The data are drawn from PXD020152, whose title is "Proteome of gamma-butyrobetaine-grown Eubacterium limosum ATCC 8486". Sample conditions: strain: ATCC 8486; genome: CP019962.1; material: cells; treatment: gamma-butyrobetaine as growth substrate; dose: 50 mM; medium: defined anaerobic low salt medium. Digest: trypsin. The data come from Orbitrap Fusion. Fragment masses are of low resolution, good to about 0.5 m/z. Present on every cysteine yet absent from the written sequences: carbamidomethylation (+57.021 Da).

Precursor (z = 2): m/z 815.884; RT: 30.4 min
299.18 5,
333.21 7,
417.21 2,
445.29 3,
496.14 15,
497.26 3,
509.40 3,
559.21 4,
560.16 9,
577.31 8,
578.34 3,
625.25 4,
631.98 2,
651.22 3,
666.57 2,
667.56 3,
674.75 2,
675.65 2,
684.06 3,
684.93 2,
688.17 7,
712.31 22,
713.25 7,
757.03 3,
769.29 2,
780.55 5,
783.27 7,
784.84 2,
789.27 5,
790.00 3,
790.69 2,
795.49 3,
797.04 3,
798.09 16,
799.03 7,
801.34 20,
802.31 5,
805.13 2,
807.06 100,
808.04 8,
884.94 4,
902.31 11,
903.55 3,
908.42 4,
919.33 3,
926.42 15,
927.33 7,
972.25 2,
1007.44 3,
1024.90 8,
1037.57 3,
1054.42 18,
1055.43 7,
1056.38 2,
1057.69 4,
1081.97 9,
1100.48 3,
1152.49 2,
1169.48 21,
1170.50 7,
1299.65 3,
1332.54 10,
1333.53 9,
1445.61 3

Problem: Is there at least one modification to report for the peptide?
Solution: Negative.

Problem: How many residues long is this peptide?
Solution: 14 residues long.

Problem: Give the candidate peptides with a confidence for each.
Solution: QGLYDQLTSEYGEK (99%)

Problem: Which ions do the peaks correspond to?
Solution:
807.06  prec-H2O++
712.31  y6
1169.48  y10
801.34  b7-NH3
1054.42  y9
496.14  y4
926.42  y8
902.31  b8-NH3
1332.54  y11
560.16  b5-NH3
1333.53  y11 iso1
577.31  b5
1055.43  y9 iso1
1170.50  y10 iso1
713.25  y6 iso1
688.17  b6-NH3
333.21  y3
927.33  y8 iso1
299.18  b3
802.31  b7-NH3 iso1
908.42  y8-H2O
625.25  y5
559.21  b5-H2O
578.34  b5 iso1
445.29  b4-NH3
919.33  b8
1445.61  y12
497.26  y4 iso1
1152.49  y10-NH3

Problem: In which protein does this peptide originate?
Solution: Putative host cell surface-exposed lipoprotein Ltp-like HTH region domain-containing protein (B2M23_00190, A0AAC9W1L5), residues 129 to 142; number of other genes with the same peptide: 2.

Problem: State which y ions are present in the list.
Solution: y3, y4, y5, y6, y8, y9, y10, y11 and y12.